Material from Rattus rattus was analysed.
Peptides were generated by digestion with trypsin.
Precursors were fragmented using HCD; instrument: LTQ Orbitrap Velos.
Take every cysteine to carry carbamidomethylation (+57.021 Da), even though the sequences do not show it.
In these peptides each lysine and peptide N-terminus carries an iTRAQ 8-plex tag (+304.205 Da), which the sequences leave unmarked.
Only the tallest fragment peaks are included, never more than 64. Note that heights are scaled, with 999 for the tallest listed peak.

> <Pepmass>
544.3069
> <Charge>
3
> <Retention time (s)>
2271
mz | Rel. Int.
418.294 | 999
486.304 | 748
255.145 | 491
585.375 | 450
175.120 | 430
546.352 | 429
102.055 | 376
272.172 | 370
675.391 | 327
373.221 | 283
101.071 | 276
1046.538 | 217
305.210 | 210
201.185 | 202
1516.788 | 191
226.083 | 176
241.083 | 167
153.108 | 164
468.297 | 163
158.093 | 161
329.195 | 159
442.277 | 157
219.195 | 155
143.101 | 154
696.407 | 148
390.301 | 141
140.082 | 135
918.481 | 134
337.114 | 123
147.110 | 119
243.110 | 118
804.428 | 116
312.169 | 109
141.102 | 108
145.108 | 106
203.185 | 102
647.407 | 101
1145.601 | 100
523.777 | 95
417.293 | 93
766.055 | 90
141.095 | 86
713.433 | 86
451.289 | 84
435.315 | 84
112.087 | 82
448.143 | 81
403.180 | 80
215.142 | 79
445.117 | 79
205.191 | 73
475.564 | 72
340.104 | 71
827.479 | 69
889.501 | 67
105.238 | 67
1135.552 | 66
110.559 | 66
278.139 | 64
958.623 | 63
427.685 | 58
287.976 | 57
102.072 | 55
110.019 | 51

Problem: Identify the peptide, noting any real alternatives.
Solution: LQEENQVITPR - 99%

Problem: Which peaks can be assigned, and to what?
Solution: 101.071 (imm Q) | 102.055 (imm E) | 102.072 (imm Q iso1) | 112.087 (imm R-17) | 158.093 (y1-17) | 175.120 (y1) | 215.142 (internal-IT) | 243.110 (internal-NQ) | 255.145 (y2-17) | 272.172 (y2) | 305.210 (intact tag) | 373.221 (y3) | 390.301 (a1) | 418.294 (b1) | 468.297 (y4-18) | 486.304 (y4) | 546.352 (b2) | 585.375 (y5) | 647.407 (a3) | 675.391 (b3) | 696.407 (y6-17) | 713.433 (y6) | 804.428 (b4) | 827.479 (y7) | 918.481 (b5) | 1046.538 (b6) | 1145.601 (b7)

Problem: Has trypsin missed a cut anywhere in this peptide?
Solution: Zero.

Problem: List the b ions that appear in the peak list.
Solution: b1, b2, b3, b4, b5, b6 and b7.

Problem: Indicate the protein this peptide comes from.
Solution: Villin-1 (Vil1, A6JVU7, Rattus norvegicus), residues 610 to 620.